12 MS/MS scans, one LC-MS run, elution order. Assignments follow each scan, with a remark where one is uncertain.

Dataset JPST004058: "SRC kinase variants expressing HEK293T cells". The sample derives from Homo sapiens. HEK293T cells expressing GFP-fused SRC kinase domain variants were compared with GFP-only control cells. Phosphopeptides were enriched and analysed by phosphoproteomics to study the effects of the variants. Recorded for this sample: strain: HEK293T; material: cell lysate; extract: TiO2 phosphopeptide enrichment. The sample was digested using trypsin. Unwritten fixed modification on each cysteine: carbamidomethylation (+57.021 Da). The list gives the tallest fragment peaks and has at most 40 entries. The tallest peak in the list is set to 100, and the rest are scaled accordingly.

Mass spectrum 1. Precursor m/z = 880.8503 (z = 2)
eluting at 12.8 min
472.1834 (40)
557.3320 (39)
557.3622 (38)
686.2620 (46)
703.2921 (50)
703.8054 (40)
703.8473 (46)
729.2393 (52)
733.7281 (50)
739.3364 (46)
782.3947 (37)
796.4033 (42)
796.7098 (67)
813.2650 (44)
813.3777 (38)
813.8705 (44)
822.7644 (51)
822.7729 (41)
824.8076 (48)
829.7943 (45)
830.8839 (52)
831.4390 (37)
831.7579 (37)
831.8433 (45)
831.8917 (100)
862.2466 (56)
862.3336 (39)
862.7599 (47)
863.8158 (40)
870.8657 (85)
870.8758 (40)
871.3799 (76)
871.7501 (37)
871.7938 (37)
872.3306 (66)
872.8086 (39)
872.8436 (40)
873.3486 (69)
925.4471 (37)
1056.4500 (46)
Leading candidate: LYNSEES(+79.97)RPY(+79.97)TNK
Estimated confidence: unlikely
Lower-ranked matches: LYNSEES(+79.97)RPYT(+79.97)NK (unlikely); LY(+79.97)NSEES(+79.97)RPYTNK (unlikely)
These differ only in where the modification sits.
Assigned peaks, taking the likeliest candidate:
- 872.3306: precursor-NH3(2+)
- 1056.4500: y(8)-H3PO4

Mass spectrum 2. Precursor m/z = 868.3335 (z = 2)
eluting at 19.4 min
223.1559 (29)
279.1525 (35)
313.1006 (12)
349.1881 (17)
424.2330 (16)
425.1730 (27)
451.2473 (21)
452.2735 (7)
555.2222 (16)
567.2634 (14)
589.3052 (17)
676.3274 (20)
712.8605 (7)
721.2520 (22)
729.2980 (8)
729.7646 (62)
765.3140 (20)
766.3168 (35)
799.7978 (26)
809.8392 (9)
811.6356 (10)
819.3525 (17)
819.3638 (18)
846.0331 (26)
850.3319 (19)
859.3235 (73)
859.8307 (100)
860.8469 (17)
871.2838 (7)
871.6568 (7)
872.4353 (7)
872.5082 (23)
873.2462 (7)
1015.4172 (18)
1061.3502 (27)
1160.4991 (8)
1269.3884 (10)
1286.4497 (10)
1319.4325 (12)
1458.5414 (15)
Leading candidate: HLAEHSPY(+79.97)Y(+79.97)EAMK
Estimated confidence: likely
Assigned peaks:
- 223.1559: a(2)
- 349.1881: y(3)
- 721.2520: y(5)
- 729.7646: b(11)(2+)
- 799.7978: y(12)(2+)
- 819.3525: precursor-H3PO4(2+)
- 859.3235: precursor-H2O(2+)
- 859.8307: precursor-NH3(2+)
- 1015.4172: b(8)
- 1061.3502: y(7)
- 1458.5414: b(11)

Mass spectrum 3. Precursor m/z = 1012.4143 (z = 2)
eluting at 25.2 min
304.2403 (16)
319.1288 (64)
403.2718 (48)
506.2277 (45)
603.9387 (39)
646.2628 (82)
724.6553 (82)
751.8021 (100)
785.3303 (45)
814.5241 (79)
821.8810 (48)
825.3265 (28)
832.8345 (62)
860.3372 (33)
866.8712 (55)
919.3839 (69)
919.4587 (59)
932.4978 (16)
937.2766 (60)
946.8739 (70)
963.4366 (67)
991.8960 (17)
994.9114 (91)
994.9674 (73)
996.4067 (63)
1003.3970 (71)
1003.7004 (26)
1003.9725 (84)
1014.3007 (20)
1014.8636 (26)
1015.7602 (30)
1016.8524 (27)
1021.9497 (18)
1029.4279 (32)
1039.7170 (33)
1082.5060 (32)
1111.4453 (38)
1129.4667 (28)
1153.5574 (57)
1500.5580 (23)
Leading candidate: WSSYGNEATSSAHY(+79.97)VER
Estimated confidence: likely
Lower-ranked matches: WSSYGNEATSS(+79.97)AHYVER (unlikely)
These differ only in where the modification sits.
Protein match: Roquin-2 (RC3H2, Q9HBD1)
Assigned peaks, taking the likeliest candidate:
- 646.2628: y(4)
- 919.3839: y(16)(2+)
- 963.4366: precursor-H3PO4(2+)
- 996.4067: b(9)
- 1003.3970: precursor-H2O(2+)
- 1111.4453: y(9)-H2O
- 1129.4667: y(9)

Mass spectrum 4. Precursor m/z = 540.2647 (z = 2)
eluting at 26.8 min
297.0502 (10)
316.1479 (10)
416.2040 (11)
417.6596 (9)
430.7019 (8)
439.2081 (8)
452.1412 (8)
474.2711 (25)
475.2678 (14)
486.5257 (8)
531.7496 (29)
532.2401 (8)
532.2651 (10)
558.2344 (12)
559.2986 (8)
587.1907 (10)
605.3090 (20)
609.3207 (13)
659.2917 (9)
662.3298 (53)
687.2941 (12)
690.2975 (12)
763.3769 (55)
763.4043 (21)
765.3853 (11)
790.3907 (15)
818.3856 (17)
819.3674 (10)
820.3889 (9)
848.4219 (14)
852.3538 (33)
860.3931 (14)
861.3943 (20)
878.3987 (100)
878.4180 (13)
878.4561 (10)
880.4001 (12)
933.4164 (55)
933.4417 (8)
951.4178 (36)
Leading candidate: KVY(+79.97)SFLDK
Estimated confidence: probable
Formula: C48H75N10O16P
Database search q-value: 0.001
Protein match: Nucleoporin NUP188 (NUP188, Q5SRE5)
Assigned peaks:
- 531.7496: precursor-NH3(2+)
- 558.2344: b(4)
- 609.3207: y(5)
- 687.2941: b(5)-H2O
- 790.3907: a(6)
- 818.3856: b(6)
- 852.3538: y(6)
- 933.4164: b(7)
- 951.4178: y(7)

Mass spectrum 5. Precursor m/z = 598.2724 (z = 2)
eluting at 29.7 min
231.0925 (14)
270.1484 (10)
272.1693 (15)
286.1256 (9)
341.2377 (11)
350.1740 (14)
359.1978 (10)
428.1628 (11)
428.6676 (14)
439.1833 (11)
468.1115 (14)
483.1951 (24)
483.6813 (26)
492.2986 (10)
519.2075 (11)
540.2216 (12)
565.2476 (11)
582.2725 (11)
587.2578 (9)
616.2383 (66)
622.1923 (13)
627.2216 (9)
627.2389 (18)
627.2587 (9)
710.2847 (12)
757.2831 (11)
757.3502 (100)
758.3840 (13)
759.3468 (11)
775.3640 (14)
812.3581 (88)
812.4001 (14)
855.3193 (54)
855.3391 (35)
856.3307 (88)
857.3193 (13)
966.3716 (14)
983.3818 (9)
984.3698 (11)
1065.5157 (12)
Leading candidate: VIQPMGMS(+79.97)PR
Estimated confidence: probable
Formula: C47H83N14O16PS2
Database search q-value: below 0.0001
Protein match: Chaperone Ric-8A (RIC8A, Q9NPQ8)
Assigned peaks:
- 272.1693: y(2)
- 428.1628: y(7)(2+)
- 483.6813: y(8)-NH3(2+)
- 540.2216: y(9)-NH3(2+)
- 627.2216: y(5)
- 757.3502: y(7)-H3PO4
- 855.3193: y(7)
- 983.3818: y(8)

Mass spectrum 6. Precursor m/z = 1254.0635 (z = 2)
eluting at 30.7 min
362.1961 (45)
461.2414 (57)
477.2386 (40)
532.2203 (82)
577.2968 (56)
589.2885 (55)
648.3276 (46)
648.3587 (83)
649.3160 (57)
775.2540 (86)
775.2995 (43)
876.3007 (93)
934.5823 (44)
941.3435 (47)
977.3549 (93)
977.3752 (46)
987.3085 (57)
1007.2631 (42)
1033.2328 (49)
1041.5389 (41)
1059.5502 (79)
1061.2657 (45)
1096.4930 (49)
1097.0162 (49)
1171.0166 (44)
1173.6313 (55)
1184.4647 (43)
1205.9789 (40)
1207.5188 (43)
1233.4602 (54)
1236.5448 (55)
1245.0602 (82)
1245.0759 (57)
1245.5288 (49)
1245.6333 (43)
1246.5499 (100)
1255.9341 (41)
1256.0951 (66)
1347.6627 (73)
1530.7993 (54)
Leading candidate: ESVTDY(+79.97)TTPSSSLPNTVATNNTK
Estimated confidence: probable
Formula: C101H164N27O45P
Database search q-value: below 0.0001
Protein match: Protein PRRC2C (PRRC2C, Q9Y520)
Assigned peaks:
- 532.2203: b(5)
- 577.2968: y(5)
- 648.3276: y(6)
- 775.2540: b(6)
- 876.3007: b(7)
- 977.3549: b(8)
- 1041.5389: y(10)-H2O
- 1059.5502: y(10)
- 1096.4930: y(20)(2+)
- 1245.0602: precursor-H2O(2+)
- 1245.5288: precursor-NH3(2+)
- 1530.7993: y(15)

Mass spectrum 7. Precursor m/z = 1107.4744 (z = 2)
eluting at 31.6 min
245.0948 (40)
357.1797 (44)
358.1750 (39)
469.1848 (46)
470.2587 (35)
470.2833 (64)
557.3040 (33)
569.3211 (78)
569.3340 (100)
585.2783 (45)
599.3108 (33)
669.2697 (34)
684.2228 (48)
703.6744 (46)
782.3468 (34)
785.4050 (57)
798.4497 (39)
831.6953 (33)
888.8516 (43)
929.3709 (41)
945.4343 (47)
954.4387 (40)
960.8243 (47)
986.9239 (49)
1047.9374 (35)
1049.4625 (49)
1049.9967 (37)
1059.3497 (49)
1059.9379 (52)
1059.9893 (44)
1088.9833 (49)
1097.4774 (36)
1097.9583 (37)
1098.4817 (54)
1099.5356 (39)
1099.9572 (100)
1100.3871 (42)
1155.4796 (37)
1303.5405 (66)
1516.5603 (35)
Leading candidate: DQLLVESCDNEELNSS(+79.97)PGK
Estimated confidence: probable
Lower-ranked matches: DQLLVESCDNEELNS(+79.97)SPGK (unlikely)
These differ only in where the modification sits.
Formula: C86H141N24O40PS
Protein match: Rho guanine nucleotide exchange factor 26 (ARHGEF26, Q96DR7)
Assigned peaks, taking the likeliest candidate:
- 357.1797: b(3)
- 470.2587: b(4)
- 569.3340: b(5)
- 669.2697: y(6)
- 782.3468: y(7)
- 785.4050: b(7)
- 929.3709: y(16)(2+)
- 945.4343: b(8)
- 1098.4817: precursor-H2O(2+)
- 1303.5405: b(11)
- 1516.5603: y(13)

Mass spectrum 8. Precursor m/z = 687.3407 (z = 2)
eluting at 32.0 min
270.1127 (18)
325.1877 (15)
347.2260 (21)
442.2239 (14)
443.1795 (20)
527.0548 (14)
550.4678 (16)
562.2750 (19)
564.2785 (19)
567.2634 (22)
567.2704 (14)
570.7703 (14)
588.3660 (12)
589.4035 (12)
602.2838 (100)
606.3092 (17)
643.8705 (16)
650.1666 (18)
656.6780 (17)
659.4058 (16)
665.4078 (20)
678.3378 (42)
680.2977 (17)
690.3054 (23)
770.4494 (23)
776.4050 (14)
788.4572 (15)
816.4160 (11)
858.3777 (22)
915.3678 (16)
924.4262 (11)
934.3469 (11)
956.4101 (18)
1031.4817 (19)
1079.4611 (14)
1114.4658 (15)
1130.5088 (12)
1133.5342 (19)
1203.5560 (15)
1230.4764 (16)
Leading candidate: VAATY(+79.97)EAGALSLK
Estimated confidence: probable
Formula: C58H97N14O22P
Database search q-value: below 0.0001
Protein match: Alsin (ALS2, Q96Q42)
Assigned peaks:
- 325.1877: b(4)-H2O
- 347.2260: y(3)
- 588.3660: y(6)
- 602.2838: y(11)(2+)
- 659.4058: y(7)
- 678.3378: precursor-H2O(2+)
- 770.4494: y(8)-H2O
- 788.4572: y(8)
- 1031.4817: y(9)
- 1114.4658: b(11)
- 1203.5560: y(11)

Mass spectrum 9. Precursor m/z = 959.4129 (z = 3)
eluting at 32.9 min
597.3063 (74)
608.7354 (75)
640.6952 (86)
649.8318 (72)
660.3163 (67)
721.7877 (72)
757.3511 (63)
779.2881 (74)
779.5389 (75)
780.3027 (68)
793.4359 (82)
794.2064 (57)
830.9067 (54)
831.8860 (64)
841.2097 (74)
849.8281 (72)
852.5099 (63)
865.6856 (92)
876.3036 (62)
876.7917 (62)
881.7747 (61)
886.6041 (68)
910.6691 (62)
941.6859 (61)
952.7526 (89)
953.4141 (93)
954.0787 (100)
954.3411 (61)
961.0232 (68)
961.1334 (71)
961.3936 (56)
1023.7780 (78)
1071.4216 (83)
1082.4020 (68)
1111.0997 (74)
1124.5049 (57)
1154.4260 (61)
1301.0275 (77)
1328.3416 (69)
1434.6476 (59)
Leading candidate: RPPEPTTPWQEDPEPEDENLY(+79.97)EK
Estimated confidence: possible
Assigned peaks:
- 608.7354: y(9)(2+)
- 660.3163: b(11)(2+)
- 721.7877: y(11)(2+)
- 757.3511: b(13)-H2O(2+)
- 779.2881: y(12)(2+)
- 1301.0275: b(21)(2+)
- 1434.6476: b(12)

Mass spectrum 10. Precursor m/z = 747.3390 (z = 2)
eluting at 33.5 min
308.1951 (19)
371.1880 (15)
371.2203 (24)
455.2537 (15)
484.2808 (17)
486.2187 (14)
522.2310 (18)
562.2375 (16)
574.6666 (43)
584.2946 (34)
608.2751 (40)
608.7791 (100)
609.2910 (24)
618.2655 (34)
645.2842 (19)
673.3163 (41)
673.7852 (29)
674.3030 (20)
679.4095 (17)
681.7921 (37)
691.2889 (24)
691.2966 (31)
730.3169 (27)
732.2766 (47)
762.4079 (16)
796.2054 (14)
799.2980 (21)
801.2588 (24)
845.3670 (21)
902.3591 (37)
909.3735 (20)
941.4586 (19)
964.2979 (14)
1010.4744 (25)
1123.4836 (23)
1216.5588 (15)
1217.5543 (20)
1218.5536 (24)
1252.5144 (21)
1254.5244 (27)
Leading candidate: LQEDSY(+79.97)NYLIR
Estimated confidence: likely
Lower-ranked matches: LQEDSYNY(+79.97)LIR (unlikely); LQEDS(+79.97)YNYLIR (unlikely)
These differ only in where the modification sits.
Protein match: TAF5-like RNA polymerase II p300/CBP-associated factor-associated factor 65 kDa subunit 5L (TAF5L, O75529)
Assigned peaks, taking the likeliest candidate:
- 371.1880: b(3)
- 486.2187: b(4)
- 562.2375: y(8)(2+)
- 681.7921: y(10)-H2O(2+)
- 1123.4836: y(8)
- 1252.5144: y(9)

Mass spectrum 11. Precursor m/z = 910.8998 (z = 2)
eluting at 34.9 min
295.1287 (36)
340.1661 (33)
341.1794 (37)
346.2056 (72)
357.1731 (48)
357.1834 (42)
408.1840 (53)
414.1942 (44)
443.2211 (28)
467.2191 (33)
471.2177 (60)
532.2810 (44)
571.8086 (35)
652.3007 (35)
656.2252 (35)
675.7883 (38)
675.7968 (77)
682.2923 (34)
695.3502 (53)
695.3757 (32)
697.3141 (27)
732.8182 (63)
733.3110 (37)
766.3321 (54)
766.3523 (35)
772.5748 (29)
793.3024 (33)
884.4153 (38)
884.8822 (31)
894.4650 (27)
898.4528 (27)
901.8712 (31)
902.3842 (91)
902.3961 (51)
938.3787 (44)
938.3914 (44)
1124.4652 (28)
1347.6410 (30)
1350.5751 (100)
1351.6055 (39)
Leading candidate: EINNPESVY(+79.97)YWAQK
Estimated confidence: confident
Formula: C80H114N19O28P
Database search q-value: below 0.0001
Protein match: Deoxyhypusine synthase (DHPS, P49366)
Assigned peaks:
- 346.2056: y(3)
- 357.1731: b(3)
- 443.2211: a(4)
- 471.2177: b(4)
- 532.2810: y(4)
- 656.2252: int PESVY(+79.97)
- 675.7883: y(10)(2+)
- 695.3502: y(5)
- 697.3141: b(6)
- 732.8182: y(11)(2+)
- 766.3321: b(7)-H2O
- 902.3842: precursor-NH3(2+)
- 938.3787: y(6)
- 1124.4652: y(8)
- 1350.5751: y(10)

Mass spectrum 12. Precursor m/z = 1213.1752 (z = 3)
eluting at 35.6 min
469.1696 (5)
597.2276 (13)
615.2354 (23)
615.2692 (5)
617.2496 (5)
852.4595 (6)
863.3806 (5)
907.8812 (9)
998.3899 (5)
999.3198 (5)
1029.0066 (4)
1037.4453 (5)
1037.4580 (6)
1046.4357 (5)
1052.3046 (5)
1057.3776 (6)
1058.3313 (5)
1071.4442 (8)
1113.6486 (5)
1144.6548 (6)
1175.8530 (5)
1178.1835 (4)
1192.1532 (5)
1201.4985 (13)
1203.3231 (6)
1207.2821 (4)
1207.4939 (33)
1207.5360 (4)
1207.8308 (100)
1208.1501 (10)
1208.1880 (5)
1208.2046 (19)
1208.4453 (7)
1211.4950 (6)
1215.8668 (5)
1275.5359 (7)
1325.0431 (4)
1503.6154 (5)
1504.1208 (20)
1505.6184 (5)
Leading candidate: QGSGSSQPMEVQEGYGFGSGDDPY(+79.97)SSAEPHVSGVK
Estimated confidence: unlikely
Lower-ranked matches: QGSGSSQPMEVQEGY(+79.97)GFGSGDDPYSSAEPHVSGVK (unlikely); QGSGSSQPMEVQEGYGFGSGDDPYSS(+79.97)AEPHVSGVK (unlikely)
These differ only in where the modification sits.
Assigned peaks, taking the likeliest candidate:
- 615.2354: b(7)-NH3
- 852.4595: y(8)
- 1071.4442: b(11)-NH3
- 1207.4939: precursor-NH3(3+)
- 1207.8308: precursor-NH3(3+)+i
- 1211.4950: y(23)(2+)
- 1275.5359: y(24)(2+)
- 1325.0431: y(25)(2+)
- 1503.6154: y(28)(2+)